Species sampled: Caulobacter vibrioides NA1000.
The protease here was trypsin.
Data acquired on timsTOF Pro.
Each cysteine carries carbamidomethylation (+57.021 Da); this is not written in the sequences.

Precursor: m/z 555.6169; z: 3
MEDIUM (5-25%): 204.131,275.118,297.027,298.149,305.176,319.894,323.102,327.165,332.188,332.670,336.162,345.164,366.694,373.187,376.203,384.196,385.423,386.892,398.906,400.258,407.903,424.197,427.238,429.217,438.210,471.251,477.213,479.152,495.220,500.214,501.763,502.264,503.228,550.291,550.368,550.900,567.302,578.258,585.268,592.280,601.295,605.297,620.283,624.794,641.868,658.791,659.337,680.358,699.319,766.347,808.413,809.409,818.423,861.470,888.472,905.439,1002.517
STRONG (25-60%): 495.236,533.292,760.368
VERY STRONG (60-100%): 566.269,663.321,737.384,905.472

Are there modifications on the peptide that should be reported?
No reportable modification.

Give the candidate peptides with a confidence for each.
AASHQAPPPAGFDLTGK 99%

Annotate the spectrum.
204.13 y2; 305.18 y3; 373.19 int PAGF; 400.26 y4-H2O; 429.22 b9++; 477.21 b5-H2O; 495.24 b5; 501.76 y10++; 502.26 y10++ 13C; 533.29 y5; 550.29 y11++; 566.27 b6; 585.27 int PPAGFD; 601.30 int PAGFDL; 663.32 b7; 680.36 y6; 737.38 y7; 760.37 b8; 808.41 y8; 905.47 y9; 1002.52 y10